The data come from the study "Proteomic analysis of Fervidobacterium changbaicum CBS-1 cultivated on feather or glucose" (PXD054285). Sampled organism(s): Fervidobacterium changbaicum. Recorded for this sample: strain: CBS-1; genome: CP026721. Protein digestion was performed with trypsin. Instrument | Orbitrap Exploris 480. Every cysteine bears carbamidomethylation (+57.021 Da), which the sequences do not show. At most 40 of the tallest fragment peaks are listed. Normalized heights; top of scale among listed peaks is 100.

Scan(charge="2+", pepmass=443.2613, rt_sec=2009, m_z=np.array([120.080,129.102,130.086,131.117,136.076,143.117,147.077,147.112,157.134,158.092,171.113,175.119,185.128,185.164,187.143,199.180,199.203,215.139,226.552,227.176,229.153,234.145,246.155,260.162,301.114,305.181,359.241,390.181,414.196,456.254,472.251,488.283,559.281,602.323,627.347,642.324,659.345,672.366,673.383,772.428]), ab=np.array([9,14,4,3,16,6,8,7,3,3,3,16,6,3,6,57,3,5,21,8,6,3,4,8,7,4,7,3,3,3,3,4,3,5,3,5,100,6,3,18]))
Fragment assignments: 175.119 y1 | 246.155 y2 | 359.241 y3 | 488.283 y4 | 602.323 y5 | 659.345 y6 | 772.428 y7 | 227.176 b2 | 158.092 y1-NH3 | 642.324 y6-NH3 | 199.180 a2 | 143.117 int IG-CO | 157.134 int IA-CO | 171.113 int IG | 185.128 int IA | 301.114 int GNE | 414.196 int IGNE
Interpretation: LIGNEIAR - 99%
PTMs: none
Calculated mass: 884.5080 Da
Bond coverage: 7 of 7
Source protein: ABC transporter permease (CBS1_08980, A0AAE5XDV5)
Taxon: Fervidobacterium changbaicum
Neutral mass: 884.508 Da